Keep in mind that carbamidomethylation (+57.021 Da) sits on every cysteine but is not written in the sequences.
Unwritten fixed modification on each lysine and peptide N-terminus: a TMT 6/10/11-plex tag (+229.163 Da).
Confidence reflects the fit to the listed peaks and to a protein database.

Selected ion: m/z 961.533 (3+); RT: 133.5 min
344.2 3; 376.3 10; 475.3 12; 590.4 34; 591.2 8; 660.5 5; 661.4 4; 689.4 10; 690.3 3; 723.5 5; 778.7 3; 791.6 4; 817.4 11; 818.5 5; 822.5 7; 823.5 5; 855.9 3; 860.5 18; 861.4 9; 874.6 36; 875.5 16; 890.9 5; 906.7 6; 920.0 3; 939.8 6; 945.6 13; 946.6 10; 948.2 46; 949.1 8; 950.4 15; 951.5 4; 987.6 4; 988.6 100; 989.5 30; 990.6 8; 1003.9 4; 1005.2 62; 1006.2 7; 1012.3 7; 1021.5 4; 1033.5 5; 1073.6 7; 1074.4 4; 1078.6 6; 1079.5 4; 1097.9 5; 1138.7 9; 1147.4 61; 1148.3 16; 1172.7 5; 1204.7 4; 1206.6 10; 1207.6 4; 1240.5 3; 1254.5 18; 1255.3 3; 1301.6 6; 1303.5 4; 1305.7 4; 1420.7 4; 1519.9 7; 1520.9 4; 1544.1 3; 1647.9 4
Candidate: TTDISIQPPSAQLEVQAGQVDVK, probability 99%
Modifications: only the fixed ones
Share of listed intensity explained: 74%
Backbone bonds with an ion: 13 of 22
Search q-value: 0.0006
Protein match: Protein AHNAK2 (AHNAK2, Q8IVF2)
Residues: 2693-2715
Order not fixed by the main ion series: T1-I4, S5-I6, P8-L13
Labelled peaks:
376.3,y1 +K
475.3,y2 +V
590.4,y3 +D
689.4,y4 +V
817.4,y5 +Q
874.6,y6 +G
945.6,y7 +A
1073.6,y8 +Q
1172.7,y9 +V
948.2,y16^2
1012.3,y17^2 +Q
660.5,b4
860.5,b6 +SI
988.6,b7 +Q
791.6,b13^2
1005.2,b17^2
1033.5,b18^2 +G
1147.4,b20^2 +QV
1204.7,b21^2 +D
1254.5,b22^2 +V
591.2,y3 13C
690.3,y4 13C
818.5,y5 13C
861.4,b6 13C
875.5,y6 13C
946.6,y7 13C
989.5,b7 13C
1074.4,y8 13C

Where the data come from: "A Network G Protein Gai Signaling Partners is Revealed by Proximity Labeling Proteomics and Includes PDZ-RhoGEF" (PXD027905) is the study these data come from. The biological source of the sample is Homo sapiens. Peptides were generated by digestion with trypsin. Recorded with CID fragmentation (instrument: Orbitrap Fusion). Fragment masses are of low resolution, good to about 0.5 m/z.